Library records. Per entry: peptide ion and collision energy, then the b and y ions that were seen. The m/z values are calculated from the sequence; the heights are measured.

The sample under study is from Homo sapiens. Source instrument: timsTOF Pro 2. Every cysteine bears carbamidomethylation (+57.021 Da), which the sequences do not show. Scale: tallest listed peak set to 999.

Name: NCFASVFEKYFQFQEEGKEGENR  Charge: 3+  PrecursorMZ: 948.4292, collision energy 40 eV
275.0808  913 [b2+]
289.1619  296 [y2+]
422.1493  999 [b3+]
459.7174  839 [y8++]
475.2259  715 [y4+]
493.1864  419 [b4+]
580.2184  629 [b5+]
588.2680  518 [y10++]
604.2686  370 [y5+]
623.7817  308 [b10++]
725.8315  679 [y12++]
732.3635  136 [y6+]
789.3849  801 [y7+]
826.3552  160 [b7+]
918.4276  259 [y8+]
944.9448  728 [y15++]
955.3978  518 [b8+]
1009.4661  579 [y16++]
1047.4701  333 [y9+]
1083.0004  136 [y17++]
1083.4928  136 [b9+]
1132.5345  542 [y18++]
1175.5287  160 [y10+]
1176.0505  123 [y19++]
1211.5691  296 [y20++]
1246.5562  284 [b10+]
1285.1034  493 [y21++]
1335.0842  123 [b22++]
1597.7241  247 [y13+]

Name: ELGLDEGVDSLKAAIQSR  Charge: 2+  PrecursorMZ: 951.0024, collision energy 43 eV
390.2096  392 [y3+]
503.2936  999 [y4+]
528.2664  660 [b5+]
645.3679  892 [y6+]
773.4628  410 [y7+]
813.3989  892 [b8+]
928.4258  375 [b9+]
973.5789  856 [y9+]
1088.6058  482 [y10+]
1373.7383  375 [y13+]
1488.7653  945 [y14+]

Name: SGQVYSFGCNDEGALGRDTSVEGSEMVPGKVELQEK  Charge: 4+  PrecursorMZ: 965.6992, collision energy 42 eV
273.1194  691 [b3+]
372.1878  529 [b4+]
404.2140  602 [y3+]
514.2928  999 [y9++]
517.2980  147 [y4+]
535.2511  426 [b5+]
622.2831  294 [b6+]
873.5040  353 [y7+]
879.9507  558 [y16++]
923.4667  500 [y17++]
930.5255  661 [y8+]
986.4036  382 [b9+]
1027.5782  382 [y9+]
1031.5040  764 [y19++]
1109.5547  617 [y20++]
1126.6466  162 [y10+]
1194.6074  367 [y22++]
1215.4735  485 [b11+]
1257.6871  147 [y11+]
1258.6367  514 [y24++]
1530.7832  162 [y14+]
1607.7244  617 [b31++]

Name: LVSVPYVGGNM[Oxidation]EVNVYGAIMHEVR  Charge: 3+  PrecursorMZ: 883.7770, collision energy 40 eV
300.1918  768 [b3+]
538.2713  999 [y9++]
540.2889  461 [y4+]
671.3293  323 [y5+]
784.4134  338 [y6+]
912.4720  446 [y8+]
946.4431  323 [y17++]
995.9773  830 [y18++]
1075.5353  169 [y9+]
1126.0354  707 [y20++]
1174.6038  599 [y10+]
1219.0856  476 [y22++]
1268.6198  676 [y23++]
1387.7151  353 [y12+]
1516.7577  768 [y13+]

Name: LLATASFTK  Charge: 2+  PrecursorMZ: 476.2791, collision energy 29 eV
248.1605  999 [y2+]
482.2609  596 [y4+]
553.2980  508 [y5+]
654.3457  386 [y6+]
725.3828  175 [y7+]
838.4669  175 [y8+]

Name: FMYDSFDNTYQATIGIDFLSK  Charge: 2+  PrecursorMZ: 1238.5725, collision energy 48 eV
234.1448  999 [y2+]
347.2289  266 [y3+]
442.1795  899 [b3+]
494.2973  833 [y4+]
557.2064  555 [b4+]
609.3243  921 [y5+]
644.2385  255 [b5+]
722.4083  244 [y6+]
779.4298  511 [y7+]
791.3069  266 [b6+]
892.5139  122 [y8+]
906.3339  300 [b7+]
993.5615  411 [y9+]
1020.3768  278 [b8+]
1064.5986  533 [y10+]
1121.4244  111 [b9+]
1192.6572  278 [y11+]
1284.4878  133 [b10+]
1355.7206  710 [y12+]
1412.5464  122 [b11+]
1456.7682  255 [y13+]
1483.5835  522 [b12+]
1685.8381  111 [y15+]
1697.7152  266 [b14+]

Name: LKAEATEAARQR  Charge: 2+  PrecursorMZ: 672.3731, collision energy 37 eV
242.1863  999 [b2+]
459.2787  654 [y3+]
601.3528  436 [y5+]
614.3508  182 [b6+]
743.3934  854 [b7+]
814.4305  545 [b8+]
885.4677  400 [b9+]
902.4803  218 [y8+]
1031.5228  400 [y9+]

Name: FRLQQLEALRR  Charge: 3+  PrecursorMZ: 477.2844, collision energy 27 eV
444.3041  999 [y3+]
545.3195  884 [b4+]
550.3166  164 [b9++]
563.8382  426 [y9++]
628.3671  622 [b10++]
673.3781  410 [b5+]
786.4621  655 [b6+]
915.5047  442 [b7+]
986.5418  999 [b8+]

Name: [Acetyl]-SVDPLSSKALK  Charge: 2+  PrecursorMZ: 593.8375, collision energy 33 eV
331.2340  481 [y3+]
441.1980  301 [b4+]
546.3610  409 [y5+]
633.3930  493 [y6+]
746.4771  457 [y7+]
843.5298  999 [y8+]
927.4782  289 [b9+]
958.5568  397 [y9+]
1040.5623  277 [b10+]

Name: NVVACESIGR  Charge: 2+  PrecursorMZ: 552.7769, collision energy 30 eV
214.1186  511 [b2+]
232.1404  448 [y2+]
313.1870  559 [b3+]
345.2245  87 [y3+]
384.2242  354 [b4+]
432.2565  197 [y4+]
561.2991  338 [y5+]
721.3298  488 [y6+]
792.3669  999 [y7+]
891.4353  173 [y8+]

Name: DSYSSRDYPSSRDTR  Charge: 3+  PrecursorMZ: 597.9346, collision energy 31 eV
276.1666  415 [y2+]
391.1936  77 [y3+]
409.7094  148 [y7++]
491.2411  999 [y8++]
634.3267  246 [y5+]
696.2947  70 [b6+]
701.3051  84 [b12++]
713.8371  246 [y12++]
758.8186  542 [b13++]
811.3217  619 [b7+]
974.3850  77 [b8+]
1245.5018  225 [b11+]

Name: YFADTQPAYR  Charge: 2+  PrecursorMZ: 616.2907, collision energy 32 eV
311.1390  539 [b2+]
497.2031  513 [b4+]
506.2722  907 [y4+]
598.2507  736 [b5+]
634.3307  670 [y5+]
735.3784  828 [y6+]
850.4053  631 [y7+]
921.4424  999 [y8+]
1068.5109  618 [y9+]

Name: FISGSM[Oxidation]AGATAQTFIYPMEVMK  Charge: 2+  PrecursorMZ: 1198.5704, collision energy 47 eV
278.1533  999 [y2+]
377.2217  783 [y3+]
710.3178  470 [b7+]
734.3575  999 [y6+]
767.3392  529 [b8+]
897.4209  196 [y7+]
939.4241  255 [b10+]
1499.7198  215 [b15+]
1558.7644  607 [y13+]
1662.7832  529 [b16+]

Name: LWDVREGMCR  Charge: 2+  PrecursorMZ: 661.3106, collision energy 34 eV
415.1976  511 [b3+]
466.1901  444 [y3+]
514.2660  666 [b4+]
523.2115  710 [y4+]
652.2542  999 [y5+]
670.3671  555 [b5+]
799.4097  755 [b6+]
987.4717  799 [b8+]
1147.5023  244 [b9+]
1208.5299  999 [y9+]